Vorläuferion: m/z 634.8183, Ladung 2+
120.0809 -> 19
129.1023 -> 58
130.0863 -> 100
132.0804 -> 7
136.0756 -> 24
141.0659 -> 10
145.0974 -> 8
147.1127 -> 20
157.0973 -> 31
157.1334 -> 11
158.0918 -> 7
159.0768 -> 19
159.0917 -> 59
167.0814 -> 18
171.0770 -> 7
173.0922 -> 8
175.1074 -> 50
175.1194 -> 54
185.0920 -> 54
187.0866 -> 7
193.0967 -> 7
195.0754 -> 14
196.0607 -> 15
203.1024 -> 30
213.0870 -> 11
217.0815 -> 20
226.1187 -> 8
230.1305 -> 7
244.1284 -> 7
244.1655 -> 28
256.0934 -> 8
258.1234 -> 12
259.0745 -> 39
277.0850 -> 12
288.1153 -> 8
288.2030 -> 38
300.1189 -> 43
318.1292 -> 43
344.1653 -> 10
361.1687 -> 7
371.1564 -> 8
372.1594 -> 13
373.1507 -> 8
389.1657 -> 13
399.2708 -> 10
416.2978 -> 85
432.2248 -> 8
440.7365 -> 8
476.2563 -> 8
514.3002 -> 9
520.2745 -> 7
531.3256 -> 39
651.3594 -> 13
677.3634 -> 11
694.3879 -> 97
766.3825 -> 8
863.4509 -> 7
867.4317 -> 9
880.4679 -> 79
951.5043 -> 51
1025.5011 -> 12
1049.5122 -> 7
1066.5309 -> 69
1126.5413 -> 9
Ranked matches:
* TTDAWYDKIR (very strong)
Modified residues: none
Explained intensity: 64%
Bonds covered: 8 of 9
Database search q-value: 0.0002
Annotation:
* 136.0756 = imm(Y)
* 158.0918 = y1-NH3
* 159.0917 = imm(W)
* 175.1074 = a2
* 175.1194 = y1
* 185.0920 = b2-H2O
* 203.1024 = b2
* 217.0815 = int. TD
* 230.1305 = int. AW-CO
* 244.1284 = int. DK
* 258.1234 = int. AW
* 288.2030 = y2
* 300.1189 = b3-H2O
* 318.1292 = b3
* 361.1687 = a4
* 371.1564 = b4-H2O
* 373.1507 = int. DAW
* 389.1657 = b4
* 399.2708 = y3-NH3
* 416.2978 = y3
* 432.2248 = y6-NH3^2
* 440.7365 = y6^2
* 476.2563 = y7^2
* 514.3002 = y4-NH3
* 520.2745 = int. YDKI
* 531.3256 = y4
* 677.3634 = y5-NH3
* 694.3879 = y5
* 880.4679 = y6
* 951.5043 = y7
* 1049.5122 = y8-NH3
* 1066.5309 = y8

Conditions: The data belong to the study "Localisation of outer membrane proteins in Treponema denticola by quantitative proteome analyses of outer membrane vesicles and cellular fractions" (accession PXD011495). Origin (species): Treponema denticola ATCC 35405. The sample: strain: ATCC 35405. Protein cleavage by trypsin. Mass spectrometer: Q Exactive.